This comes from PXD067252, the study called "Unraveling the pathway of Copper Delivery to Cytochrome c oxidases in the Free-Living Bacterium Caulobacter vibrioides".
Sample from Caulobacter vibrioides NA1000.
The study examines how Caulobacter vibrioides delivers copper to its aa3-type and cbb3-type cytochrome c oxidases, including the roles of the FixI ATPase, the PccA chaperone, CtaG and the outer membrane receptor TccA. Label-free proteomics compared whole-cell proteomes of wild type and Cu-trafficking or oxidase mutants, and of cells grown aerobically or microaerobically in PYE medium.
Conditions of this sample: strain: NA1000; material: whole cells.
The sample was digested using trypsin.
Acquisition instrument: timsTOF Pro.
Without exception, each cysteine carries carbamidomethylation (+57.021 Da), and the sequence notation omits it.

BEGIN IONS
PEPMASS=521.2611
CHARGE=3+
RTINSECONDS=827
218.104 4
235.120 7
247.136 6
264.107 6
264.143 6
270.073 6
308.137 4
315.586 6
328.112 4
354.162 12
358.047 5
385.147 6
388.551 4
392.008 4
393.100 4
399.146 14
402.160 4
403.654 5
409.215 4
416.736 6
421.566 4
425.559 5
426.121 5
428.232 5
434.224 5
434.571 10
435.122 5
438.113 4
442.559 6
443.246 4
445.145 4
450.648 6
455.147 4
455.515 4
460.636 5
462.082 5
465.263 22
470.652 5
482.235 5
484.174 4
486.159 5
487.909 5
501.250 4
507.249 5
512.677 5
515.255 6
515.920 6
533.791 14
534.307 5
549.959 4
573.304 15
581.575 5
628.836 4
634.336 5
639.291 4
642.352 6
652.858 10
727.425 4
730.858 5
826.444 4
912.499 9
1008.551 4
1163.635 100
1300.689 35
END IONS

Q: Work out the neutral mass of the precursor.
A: 1560.761 Da, from (m/z − 1.00728) × 3.

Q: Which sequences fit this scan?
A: TCHPHPTRSEALR
P(correct): 99%

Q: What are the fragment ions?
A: 416.74 is y7++, 465.26 is y8++, 533.79 is y9++, 1163.64 is y10, 388.55 is y10+++, 1300.69 is y11, 730.86 is y12++, 399.15 is b3, 912.50 is y8-NH3, 515.26 is parent-H2O+++, 235.12 is internal HP